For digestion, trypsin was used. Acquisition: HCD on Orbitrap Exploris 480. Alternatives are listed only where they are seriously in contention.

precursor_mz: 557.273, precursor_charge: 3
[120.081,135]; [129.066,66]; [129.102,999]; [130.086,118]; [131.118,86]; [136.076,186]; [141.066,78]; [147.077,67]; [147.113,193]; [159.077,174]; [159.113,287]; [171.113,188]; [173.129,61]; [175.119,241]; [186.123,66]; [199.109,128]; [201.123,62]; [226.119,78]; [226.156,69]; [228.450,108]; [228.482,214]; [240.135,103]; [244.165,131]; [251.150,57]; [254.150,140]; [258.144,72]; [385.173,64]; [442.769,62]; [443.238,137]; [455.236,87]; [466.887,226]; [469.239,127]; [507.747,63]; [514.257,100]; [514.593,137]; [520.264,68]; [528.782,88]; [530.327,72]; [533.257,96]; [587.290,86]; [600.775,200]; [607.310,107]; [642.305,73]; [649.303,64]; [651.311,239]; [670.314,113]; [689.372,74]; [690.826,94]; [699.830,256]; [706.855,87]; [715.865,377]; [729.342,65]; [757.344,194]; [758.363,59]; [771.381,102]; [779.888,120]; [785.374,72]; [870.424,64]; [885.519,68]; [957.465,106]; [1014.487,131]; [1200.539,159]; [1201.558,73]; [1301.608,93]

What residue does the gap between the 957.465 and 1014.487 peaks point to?
Spacing 57.022 -> glycine (G), residue mass 57.021.

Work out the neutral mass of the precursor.
In daltons, 1668.797, from (m/z − 1.00728) × 3.

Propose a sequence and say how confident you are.
ASLPTGEGSISHEEQK (confidence 99%)

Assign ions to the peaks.
- y1-H2O, 129.102
- y1-NH3, 130.086
- b2-H2O, 141.066
- y1, 147.113
- b2, 159.077
- a3, 244.165
- b3-H2O, 254.150
- y2-NH3, 258.144
- int. PTGE, 385.173
- y13^3+, 466.887
- y9^2+, 507.747
- y4, 533.257
- y11^2+, 600.775
- y12-H2O^2+, 642.305
- y12^2+, 651.311
- y5, 670.314
- y13-H2O^2+, 690.826
- y13^2+, 699.830
- y6, 757.344
- y7, 870.424
- y8, 957.465
- y9, 1014.487
- y11, 1200.539
- y12, 1301.608